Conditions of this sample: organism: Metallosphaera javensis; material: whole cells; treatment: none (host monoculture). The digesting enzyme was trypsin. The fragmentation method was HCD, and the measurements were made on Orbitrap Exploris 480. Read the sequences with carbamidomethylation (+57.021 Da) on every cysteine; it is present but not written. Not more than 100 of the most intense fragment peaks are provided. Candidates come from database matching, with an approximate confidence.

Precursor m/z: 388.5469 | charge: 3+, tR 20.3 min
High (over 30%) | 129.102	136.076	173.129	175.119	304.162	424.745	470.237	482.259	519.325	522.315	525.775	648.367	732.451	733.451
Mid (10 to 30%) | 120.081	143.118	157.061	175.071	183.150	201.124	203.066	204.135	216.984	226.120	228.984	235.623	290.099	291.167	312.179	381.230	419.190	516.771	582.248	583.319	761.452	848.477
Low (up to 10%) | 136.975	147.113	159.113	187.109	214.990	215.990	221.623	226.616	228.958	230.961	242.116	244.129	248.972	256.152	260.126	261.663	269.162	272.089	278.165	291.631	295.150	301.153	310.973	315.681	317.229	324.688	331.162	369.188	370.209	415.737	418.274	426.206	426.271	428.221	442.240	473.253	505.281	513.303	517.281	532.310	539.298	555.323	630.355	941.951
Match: LSDSLETTK[Methyl]R, probability 0.90
Chemical formula: C48H86N14O19
Monoisotopic mass: 1162.6194 Da
Matched intensity: 42%
Bond coverage: 9 of 9
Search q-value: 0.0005
Order not fixed by the main ion series: none
Labelled peaks:
173.129 a2
175.119 y1
201.124 b2
272.089 internal SDS-H2O
290.099 internal SDS
315.681 y5-H2O++
317.229 y2
324.688 y5++
381.230 y6++
415.737 y7-H2O++
418.274 y3
424.745 y7++
473.253 y8-H2O++
482.259 y8++
516.771 y9-H2O++
519.325 y4
525.775 y9++
630.355 y5-H2O
648.367 y5
761.452 y6
848.477 y7